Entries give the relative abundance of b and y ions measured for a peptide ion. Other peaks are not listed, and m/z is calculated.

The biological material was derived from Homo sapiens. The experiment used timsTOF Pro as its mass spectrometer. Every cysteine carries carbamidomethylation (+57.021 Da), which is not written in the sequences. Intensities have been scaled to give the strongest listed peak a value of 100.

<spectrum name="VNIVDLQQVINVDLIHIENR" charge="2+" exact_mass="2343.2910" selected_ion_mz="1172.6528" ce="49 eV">
<mass>289.162 327.203 418.204 531.289 541.298 654.382 668.347 781.432 782.441 894.516 910.499 1009.543 1009.568 1222.654 1335.738 1335.763 1434.806 1450.790</mass>
<abundance>54 100 46 41 82 18 88 71 20 61 18 95 18 55 68 21 41 18</abundance>
<label>"y2" "b3" "y3" "y4" "b5" "b6" "y5" "y6" "b7" "y7" "b8" "y8" "b9" "y10" "y11" "b12" "y12" "b13"</label>
</spectrum>

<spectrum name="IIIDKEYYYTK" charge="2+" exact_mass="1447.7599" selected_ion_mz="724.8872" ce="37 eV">
<mass>227.175 248.160 411.224 455.286 574.287 583.381 712.424 737.350 866.393 875.487 994.488 1038.551 1109.515 1201.614 1222.599</mass>
<abundance>73 100 47 42 17 21 10 76 9 16 44 23 46 17 19</abundance>
<label>"b2" "y2" "y3" "b4" "y4" "b5" "b6" "y5" "y6" "b7" "y7" "b8" "y8" "b9" "y9"</label>
</spectrum>

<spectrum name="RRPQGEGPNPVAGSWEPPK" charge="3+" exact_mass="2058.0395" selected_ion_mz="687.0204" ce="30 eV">
<mass>244.166 341.218 362.696 439.733 496.755 594.815 630.334 656.340 702.361 795.400 859.922 871.431 908.448 992.502 1067.552 1335.669</mass>
<abundance>44 69 34 21 43 47 34 7 50 26 100 15 19 42 26 38</abundance>
<label>"y2" "y3" "b6²⁺" "b8²⁺" "b9²⁺" "b11²⁺" "b12²⁺" "y5" "b14²⁺" "b15²⁺" "b16²⁺" "y8" "b17²⁺" "b9" "y10" "y13"</label>
</spectrum>

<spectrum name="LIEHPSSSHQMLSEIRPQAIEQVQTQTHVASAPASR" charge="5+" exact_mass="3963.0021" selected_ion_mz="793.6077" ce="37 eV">
<mass>227.175 339.184 356.218 430.241 448.241 493.277 494.746 498.765 501.278 558.775 562.794 588.310 590.330 613.318 624.296 659.347 677.347 677.362 680.838 724.354 726.881 758.416 764.394 788.875 790.911 845.417 851.426 855.432 895.474 911.974 947.492 988.485 996.522 1011.522 1060.048 1071.542 1116.543 1124.581 1128.084 1192.605 1256.634 1353.687 1370.198</mass>
<abundance>33 46 24 33 48 57 29 32 31 100 29 7 38 46 46 85 78 26 31 7 17 70 16 41 19 74 24 48 49 7 32 50 21 33 17 38 14 42 31 55 24 33 31</abundance>
<label>"b2" "b6²⁺" "b3" "y4" "y9²⁺" "b4" "b9²⁺" "y10²⁺" "y5" "b10²⁺" "y11²⁺" "y6" "b5" "y12²⁺" "b11²⁺" "y7" "y13²⁺" "b6" "b12²⁺" "b13²⁺" "y14²⁺" "y8" "b7" "b14²⁺" "y15²⁺" "b15²⁺" "b8" "y16²⁺" "y9" "y17²⁺" "y18²⁺" "b9" "y10" "y19²⁺" "y20²⁺" "b19²⁺" "b10" "y11" "b20²⁺" "b21²⁺" "b22²⁺" "y13" "b24²⁺"</label>
</spectrum>

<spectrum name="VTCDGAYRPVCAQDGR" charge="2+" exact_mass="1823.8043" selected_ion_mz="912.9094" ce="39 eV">
<mass>232.140 546.263 902.415 923.404 1593.678</mass>
<abundance>100 35 9 15 8</abundance>
<label>"y2" "y5" "y8" "b8" "b14"</label>
</spectrum>

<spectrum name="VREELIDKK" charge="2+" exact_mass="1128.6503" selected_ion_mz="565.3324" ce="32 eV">
<mass>256.177 275.208 385.219 390.235 503.319 514.262 616.403 627.346 740.430 855.457 874.488 983.552</mass>
<abundance>80 91 59 49 12 52 57 92 62 100 62 44</abundance>
<label>"b2" "y2" "b3" "y3" "y4" "b4" "y5" "b5" "b6" "b7" "y7" "b8"</label>
</spectrum>

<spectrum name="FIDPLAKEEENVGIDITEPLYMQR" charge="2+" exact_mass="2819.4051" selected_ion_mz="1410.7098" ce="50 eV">
<mass>303.178 473.239 657.361 936.461 1037.508 1043.541 1435.725</mass>
<abundance>26 66 29 29 29 100 82</abundance>
<label>"y2" "b4" "b6" "y7" "y8" "b9" "y12"</label>
</spectrum>